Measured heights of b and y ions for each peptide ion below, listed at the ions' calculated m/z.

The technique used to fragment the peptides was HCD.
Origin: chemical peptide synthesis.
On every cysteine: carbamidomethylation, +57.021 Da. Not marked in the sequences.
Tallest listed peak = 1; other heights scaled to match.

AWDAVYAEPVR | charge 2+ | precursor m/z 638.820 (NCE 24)
175.119 <0.050> "y_1"
258.124 <0.420> "b_2"
371.240 <0.210> "y_3"
373.151 <0.410> "b_3"
444.188 <0.430> "b_4"
500.283 <0.190> "y_4"
543.256 <0.260> "b_5"
571.320 <0.370> "y_5"
603.301 <0.030> "y_10²⁺"
706.320 <0.060> "b_6"
734.383 <1.000> "y_6"
777.357 <0.040> "b_7"
833.452 <0.290> "y_7"
904.489 <0.200> "y_8"
906.399 <0.020> "b_8"
1019.516 <0.460> "y_9"

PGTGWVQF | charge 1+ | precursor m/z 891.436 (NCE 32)
155.081 <0.070> "b_2"
256.129 <0.220> "b_3"
294.145 <0.140> "y_2"
313.151 <0.350> "b_4"
393.213 <0.080> "y_3"
499.230 <1.000> "b_5"
598.298 <0.640> "b_6"
726.357 <0.290> "b_7"

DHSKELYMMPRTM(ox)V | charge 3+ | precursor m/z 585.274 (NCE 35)
118.086 <0.070> "y_1"
253.093 <0.490> "b_2"
265.122 <0.010> "y_2"
299.135 <0.020> "b_5²⁺"
310.165 <0.060> "y_5²⁺"
340.125 <0.100> "b_3"
355.677 <0.060> "b_6²⁺"
366.169 <0.020> "y_3"
375.685 <0.020> "y_6²⁺"
437.209 <0.070> "b_7²⁺"
468.220 <0.050> "b_4"
502.729 <0.030> "b_8²⁺"
522.270 <0.030> "y_4"
597.263 <0.120> "b_5"
619.323 <1.000> "y_5"
710.347 <0.110> "b_6"
750.364 <0.300> "y_6"
751.364 <0.100> "y_12²⁺"
873.410 <0.100> "b_7"
881.404 <0.230> "y_7"
1004.451 <0.080> "b_8"
1044.468 <0.050> "y_8"

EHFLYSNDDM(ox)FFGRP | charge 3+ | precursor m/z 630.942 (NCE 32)
116.071 <0.310> "y_1"
267.109 <0.520> "b_2"
272.172 <0.060> "y_2"
329.193 <0.800> "y_3"
414.177 <0.650> "b_3"
476.262 <1.000> "y_4"
527.261 <0.360> "b_4"
623.330 <0.850> "y_5"
690.325 <0.270> "b_5"
770.365 <0.150> "y_6"
777.357 <0.070> "b_6"
885.392 <0.120> "y_7"
1000.419 <0.090> "y_8"
1121.453 <0.140> "b_9"

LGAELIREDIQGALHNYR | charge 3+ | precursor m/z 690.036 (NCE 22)
171.113 <0.243> "b_2"
175.119 <0.108> "y_1"
242.150 <0.162> "b_3"
295.146 <0.297> "y_4²⁺"
338.182 <0.108> "y_2"
351.688 <0.162> "y_5²⁺"
371.193 <0.135> "b_4"
387.206 <0.108> "y_6²⁺"
415.717 <0.487> "y_7²⁺"
441.756 <0.081> "b_8²⁺"
452.225 <0.324> "y_3"
479.746 <0.270> "y_8²⁺"
484.277 <0.081> "b_5"
499.269 <0.297> "b_9²⁺"
536.288 <0.838> "y_9²⁺"
555.811 <0.162> "b_10²⁺"
589.284 <1.000> "y_4"
619.841 <0.648> "b_11²⁺"
648.351 <0.541> "b_12²⁺"
683.870 <0.838> "b_13²⁺"
702.368 <0.567> "y_5"
736.374 <0.324> "y_12²⁺"
740.412 <0.216> "b_14²⁺"
773.405 <0.189> "y_6"
792.916 <0.432> "y_13²⁺"
808.941 <0.351> "b_15²⁺"
830.427 <0.946> "y_7"
849.458 <0.406> "y_14²⁺"
865.963 <0.108> "b_16²⁺"
913.979 <0.378> "y_15²⁺"
947.495 <0.108> "b_17²⁺"
949.498 <0.108> "y_16²⁺"
958.485 <0.270> "y_8"
978.008 <0.297> "y_17²⁺"
997.531 <0.514> "b_9"
1110.615 <0.324> "b_10"

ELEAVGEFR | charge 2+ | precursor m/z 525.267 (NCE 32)
175.119 <0.070> "y_1"
243.134 <0.170> "b_2"
304.164 <0.030> "y_5²⁺"
322.187 <0.310> "y_2"
372.177 <0.060> "b_3"
443.214 <0.030> "b_4"
451.230 <0.050> "y_3"
508.251 <1.000> "y_4"
607.320 <0.410> "y_5"
678.357 <0.430> "y_6"
807.400 <0.400> "y_7"

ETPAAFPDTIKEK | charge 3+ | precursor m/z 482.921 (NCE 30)
147.113 <0.075> "y_1"
231.098 <0.175> "b_2"
276.155 <0.062> "y_2"
309.695 <0.150> "y_5²⁺"
404.250 <0.188> "y_3"
415.735 <0.700> "y_7²⁺"
489.269 <0.350> "y_8²⁺"
517.334 <0.100> "y_4"
524.787 <0.150> "y_9²⁺"
560.306 <0.225> "y_10²⁺"
608.832 <0.388> "y_11²⁺"
618.382 <0.225> "y_5"
733.409 <0.150> "y_6"
830.462 <1.000> "y_7"
977.530 <0.138> "y_8"
1048.567 <0.175> "y_9"
1119.604 <0.100> "y_10"

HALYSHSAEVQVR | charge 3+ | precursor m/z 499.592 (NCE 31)
175.119 <0.130> "y_1"
209.103 <0.520> "b_2"
274.187 <0.030> "y_2"
322.187 <0.110> "b_3"
355.174 <0.320> "b_6²⁺"
398.690 <0.280> "b_7²⁺"
402.246 <0.110> "y_3"
434.209 <0.050> "b_8²⁺"
463.246 <0.230> "y_8²⁺"
485.251 <0.090> "b_4"
498.730 <0.140> "b_9²⁺"
501.314 <0.290> "y_4"
506.762 <0.110> "y_9²⁺"
548.265 <0.040> "b_10²⁺"
572.283 <0.300> "b_5"
588.294 <0.130> "y_10²⁺"
630.357 <0.380> "y_5"
644.836 <0.190> "y_11²⁺"
680.354 <0.260> "y_12²⁺"
701.394 <0.630> "y_6"
709.342 <0.020> "b_6"
788.426 <1.000> "y_7"
925.485 <0.080> "y_8"
1012.517 <0.090> "y_9"
1095.522 <0.020> "b_10"
1175.580 <0.020> "y_10"

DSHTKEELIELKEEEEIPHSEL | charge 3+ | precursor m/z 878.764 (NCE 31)
132.102 <0.010> "y_1"
340.125 <0.170> "b_3"
348.177 <0.030> "y_3"
414.180 <0.020> "b_7²⁺"
441.173 <0.150> "b_4"
470.722 <0.090> "b_8²⁺"
485.235 <0.170> "y_4"
527.264 <0.060> "b_9²⁺"
569.268 <0.060> "b_5"
582.288 <1.000> "y_5"
591.786 <0.170> "b_10²⁺"
606.275 <0.010> "y_10²⁺"
648.328 <0.090> "b_11²⁺"
670.322 <0.110> "y_11²⁺"
695.372 <0.120> "y_6"
698.310 <0.050> "b_6"
712.375 <0.060> "b_12²⁺"
726.864 <0.050> "y_12²⁺"
776.896 <0.130> "b_13²⁺"
791.386 <0.030> "y_13²⁺"
824.415 <0.050> "y_7"
827.353 <0.110> "b_7"
841.418 <0.130> "b_14²⁺"
904.470 <0.020> "y_15²⁺"
905.939 <0.060> "b_15²⁺"
940.437 <0.160> "b_8"
953.457 <0.070> "y_8"
968.991 <0.020> "y_16²⁺"
970.460 <0.170> "b_16²⁺"
1027.002 <0.210> "b_17²⁺"
1033.512 <0.020> "y_17²⁺"
1053.521 <0.150> "b_9"
1075.529 <0.040> "b_18²⁺"
1082.500 <0.090> "y_9"
1097.560 <0.040> "y_18²⁺"
1148.084 <0.020> "y_19²⁺"
1182.564 <0.160> "b_10"
1211.543 <0.130> "y_10"
1295.648 <0.080> "b_11"
1339.638 <0.050> "y_11"

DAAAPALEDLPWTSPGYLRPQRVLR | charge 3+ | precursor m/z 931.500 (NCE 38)
175.119 <0.210> "y_1"
187.071 <1.000> "b_2"
258.108 <0.940> "b_3"
288.203 <0.040> "y_2"
329.146 <0.100> "b_4"
384.746 <0.020> "y_6²⁺"
387.271 <0.050> "y_3"
426.198 <0.040> "b_5"
497.235 <0.020> "b_6"
677.907 <0.060> "y_11²⁺"
721.423 <0.060> "y_12²⁺"
768.484 <0.060> "y_6"
771.947 <0.050> "y_13²⁺"
864.986 <0.050> "y_14²⁺"
913.513 <0.310> "y_15²⁺"
970.055 <0.250> "y_16²⁺"
1027.568 <0.050> "y_17²⁺"
1092.090 <0.050> "y_18²⁺"
1148.632 <0.040> "y_19²⁺"
1184.150 <0.020> "y_20²⁺"
1232.677 <0.070> "y_21²⁺"